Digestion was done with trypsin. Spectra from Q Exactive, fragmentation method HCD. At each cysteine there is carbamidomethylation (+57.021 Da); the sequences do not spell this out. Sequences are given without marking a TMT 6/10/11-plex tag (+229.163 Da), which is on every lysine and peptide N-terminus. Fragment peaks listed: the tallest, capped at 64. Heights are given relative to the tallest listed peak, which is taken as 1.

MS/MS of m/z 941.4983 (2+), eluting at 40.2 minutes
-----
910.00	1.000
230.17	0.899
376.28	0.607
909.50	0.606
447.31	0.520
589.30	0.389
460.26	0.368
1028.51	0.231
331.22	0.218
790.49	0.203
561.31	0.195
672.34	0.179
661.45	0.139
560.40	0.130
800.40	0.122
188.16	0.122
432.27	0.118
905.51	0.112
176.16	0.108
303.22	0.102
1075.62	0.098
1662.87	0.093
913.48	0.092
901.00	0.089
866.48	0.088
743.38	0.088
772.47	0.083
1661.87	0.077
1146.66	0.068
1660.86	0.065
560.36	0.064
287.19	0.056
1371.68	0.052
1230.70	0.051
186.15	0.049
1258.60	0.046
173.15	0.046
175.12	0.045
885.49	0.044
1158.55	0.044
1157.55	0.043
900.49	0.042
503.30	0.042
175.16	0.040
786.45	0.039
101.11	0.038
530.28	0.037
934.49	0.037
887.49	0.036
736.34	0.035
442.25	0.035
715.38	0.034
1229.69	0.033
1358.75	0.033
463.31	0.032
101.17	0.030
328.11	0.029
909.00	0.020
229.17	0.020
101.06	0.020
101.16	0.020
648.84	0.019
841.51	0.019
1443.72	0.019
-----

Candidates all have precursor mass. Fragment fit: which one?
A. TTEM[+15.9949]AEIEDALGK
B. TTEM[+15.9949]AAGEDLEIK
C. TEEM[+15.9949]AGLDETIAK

TEEM[+15.9949]AGLDETIAK, choice C.

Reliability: almost certain, 99%
Explained peaks:
* 910.00 = precursor-CH4SO^2 M+1
* 230.17 = whole tag
* 376.28 = y1
* 909.50 = precursor-CH4SO^2
* 447.31 = y2
* 589.30 = b3
* 460.26 = b2
* 1028.51 = b8-CH4SO
* 331.22 = b1
* 790.49 = y5
* 561.31 = a3
* 672.34 = b4-CH4SO
* 661.45 = y4
* 560.40 = y3
* 800.40 = b6-CH4SO
* 432.27 = a2
* 905.51 = y6
* 303.22 = a1
* 1075.62 = y8
* 913.48 = b7-CH4SO
* 743.38 = b5-CH4SO
* 772.47 = y5-H2O
* 1146.66 = y9
* 1371.68 = b11-CH4SO
* 1258.60 = b10-CH4SO
* 1158.55 = b9-CH4SO M+1
* 1157.55 = b9-CH4SO
* 736.34 = b4
* 442.25 = b2-H2O
* 1229.69 = y10-CH4SO